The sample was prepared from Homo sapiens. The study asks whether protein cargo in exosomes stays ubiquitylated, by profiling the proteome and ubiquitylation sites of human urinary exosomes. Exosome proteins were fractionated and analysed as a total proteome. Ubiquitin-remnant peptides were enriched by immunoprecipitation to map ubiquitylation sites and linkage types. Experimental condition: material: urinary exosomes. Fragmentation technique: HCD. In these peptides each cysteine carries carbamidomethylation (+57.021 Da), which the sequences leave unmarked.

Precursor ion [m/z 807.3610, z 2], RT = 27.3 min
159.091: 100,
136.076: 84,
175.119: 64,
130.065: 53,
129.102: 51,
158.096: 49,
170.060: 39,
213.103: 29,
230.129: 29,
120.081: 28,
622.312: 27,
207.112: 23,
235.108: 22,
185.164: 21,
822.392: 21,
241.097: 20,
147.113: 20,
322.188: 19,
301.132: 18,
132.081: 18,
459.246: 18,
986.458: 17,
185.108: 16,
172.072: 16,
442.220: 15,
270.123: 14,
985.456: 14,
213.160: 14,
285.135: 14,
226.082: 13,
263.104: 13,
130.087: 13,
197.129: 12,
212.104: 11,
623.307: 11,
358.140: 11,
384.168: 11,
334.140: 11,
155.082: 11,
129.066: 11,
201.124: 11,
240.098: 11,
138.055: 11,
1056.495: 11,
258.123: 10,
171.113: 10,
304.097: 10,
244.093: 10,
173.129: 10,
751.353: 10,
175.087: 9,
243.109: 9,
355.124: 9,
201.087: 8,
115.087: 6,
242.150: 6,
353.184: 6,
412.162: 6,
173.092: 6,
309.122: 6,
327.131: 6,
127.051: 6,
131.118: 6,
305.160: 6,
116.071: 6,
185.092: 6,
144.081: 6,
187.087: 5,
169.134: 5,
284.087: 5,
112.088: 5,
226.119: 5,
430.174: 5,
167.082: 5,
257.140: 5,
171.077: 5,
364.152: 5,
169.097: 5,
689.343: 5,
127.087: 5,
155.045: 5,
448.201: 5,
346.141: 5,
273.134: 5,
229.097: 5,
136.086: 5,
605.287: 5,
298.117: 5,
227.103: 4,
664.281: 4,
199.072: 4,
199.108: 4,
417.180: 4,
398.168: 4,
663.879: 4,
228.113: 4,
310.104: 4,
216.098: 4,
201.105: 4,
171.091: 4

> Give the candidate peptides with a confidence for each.
WAGNEAYAEYHFR
Confidence in the match: 0.99

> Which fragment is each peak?
112.088: imm. R-NH3
120.081: imm. F
136.076: imm. Y
159.091: imm. W
175.119: y1
230.129: a2
243.109: internal-AGN
258.123: b2
305.160: y2-NH3
322.188: y2
346.141: internal-EAY-H2O
364.152: internal-EAY
412.162: b4-NH3
430.174: internal-EYH
442.220: y3-NH3
448.201: internal-YHF
459.246: y3
605.287: y4-NH3
622.312: y4
751.353: y5
822.392: y6
985.456: y7
986.458: y7 M+1
1056.495: y8